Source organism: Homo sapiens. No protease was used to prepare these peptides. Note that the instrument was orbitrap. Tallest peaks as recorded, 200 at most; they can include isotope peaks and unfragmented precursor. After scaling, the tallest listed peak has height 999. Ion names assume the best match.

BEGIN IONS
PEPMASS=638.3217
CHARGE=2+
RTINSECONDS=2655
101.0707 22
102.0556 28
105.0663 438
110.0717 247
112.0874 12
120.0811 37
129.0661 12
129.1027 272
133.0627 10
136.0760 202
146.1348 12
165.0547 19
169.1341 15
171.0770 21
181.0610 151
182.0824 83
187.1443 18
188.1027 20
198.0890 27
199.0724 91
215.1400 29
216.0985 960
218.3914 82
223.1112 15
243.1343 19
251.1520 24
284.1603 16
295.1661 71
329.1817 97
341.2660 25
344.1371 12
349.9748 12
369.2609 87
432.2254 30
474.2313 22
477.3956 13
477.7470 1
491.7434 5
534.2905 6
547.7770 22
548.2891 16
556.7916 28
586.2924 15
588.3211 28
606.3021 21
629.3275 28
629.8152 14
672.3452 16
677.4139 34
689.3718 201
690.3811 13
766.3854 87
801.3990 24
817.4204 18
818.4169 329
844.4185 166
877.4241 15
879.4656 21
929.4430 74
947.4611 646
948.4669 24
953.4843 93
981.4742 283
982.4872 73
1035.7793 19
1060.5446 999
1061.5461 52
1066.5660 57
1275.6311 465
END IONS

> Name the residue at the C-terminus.
That is tyrosine (Y).

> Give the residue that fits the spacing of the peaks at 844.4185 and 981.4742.
That is a gap of 137.0557, so it matches histidine (H) (residue mass 137.0589).

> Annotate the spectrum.
y1+ +Y: 182.08
y2+ +L: 295.17
y3+ +H: 432.23
y4+ +R: 588.32
y5+ +T: 689.37
y6+ +E: 818.42
y7+ +E: 947.46
y7++: 474.23
y8+ +L: 1060.54
b2+ +SQ: 216.10
b3+ +L: 329.18
b7+: 844.42
b8+ +H: 981.47
b9++ +L: 547.78
y5-NH3+: 672.35
y6-NH3+: 801.40
y7-H2O+: 929.44
y9-NH3++: 586.29
b2-H2O+: 198.09
b2-NH3+: 199.07
a2+: 188.10
a8+: 953.48
parent-NH3++: 629.82
parent+: 1275.63
int(LE-CO): 215.14
int(LE): 243.13
int(HL): 251.15
Q immonium: 101.07
E immonium: 102.06
H immonium: 110.07
R-NH3 immonium: 112.09
Y immonium: 136.08
y5+ 13C: 690.38
y7+ 13C: 948.47
y8+ 13C: 1061.55

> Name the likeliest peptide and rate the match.
#1 SQLEETRHLY - 0.99

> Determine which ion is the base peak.
The peak at m/z 1060.5446 is y8+: the last 8 residues (LEETRHLY), charge 1+.

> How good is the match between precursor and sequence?
A theoretical m/z of 638.3200 puts the error at +2.6 ppm.

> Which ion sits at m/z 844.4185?
The ion at m/z 844.4185 is b7+, corresponding to the first 7 residues (SQLEETR), charge 1+.